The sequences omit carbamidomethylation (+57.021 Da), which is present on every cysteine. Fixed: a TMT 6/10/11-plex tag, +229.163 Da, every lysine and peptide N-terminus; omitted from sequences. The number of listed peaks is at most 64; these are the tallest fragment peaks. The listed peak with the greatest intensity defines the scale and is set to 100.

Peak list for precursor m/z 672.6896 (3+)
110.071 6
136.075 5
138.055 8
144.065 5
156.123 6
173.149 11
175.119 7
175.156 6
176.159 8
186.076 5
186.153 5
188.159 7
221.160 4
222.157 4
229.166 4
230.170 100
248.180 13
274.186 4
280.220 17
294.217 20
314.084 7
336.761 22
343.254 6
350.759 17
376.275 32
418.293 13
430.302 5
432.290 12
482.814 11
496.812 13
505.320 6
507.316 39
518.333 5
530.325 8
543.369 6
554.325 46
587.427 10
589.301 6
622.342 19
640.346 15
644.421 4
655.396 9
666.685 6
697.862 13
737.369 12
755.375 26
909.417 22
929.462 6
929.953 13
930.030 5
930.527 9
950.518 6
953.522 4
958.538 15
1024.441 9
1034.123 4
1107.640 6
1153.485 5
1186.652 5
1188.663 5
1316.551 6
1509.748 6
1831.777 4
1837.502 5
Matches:
1) KIYEDGDDDMK (prob. 99%)
PTMs: only the fixed ones
Chemical formula: C79[13C]12H145N16[15N]3O29S
Monoisotopic mass: 2015.0490 Da
Backbone bonds with an ion: 9 of 10
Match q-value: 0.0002
Protein: Calcyclin-binding protein (Cacybp, Q9CXW3)
Observed mass: 2015.047 Da
Order not shown by the fragments: G6-D7
Peaks accounted for:
Imm-Y	136.075
cleaved tag	230.170
b1(2+)	294.217
b2(2+)	350.759
y1	376.275
b3(2+)	432.290
b4(2+)	496.812
y2	507.316
b5(2+)	554.325
b1	587.427
y3	622.342
b7(2+)	640.346
precursor-H2O(3+)	666.685
b8(2+)	697.862
y4	737.369
b9(2+)	755.375
y6	909.417
y7	1024.441
b5	1107.640
y8	1153.485
y9	1316.551
b9	1509.748

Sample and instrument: Sample from Mus musculus. Protease used: trypsin. The instrument was Q Exactive, and the fragmentation method was HCD.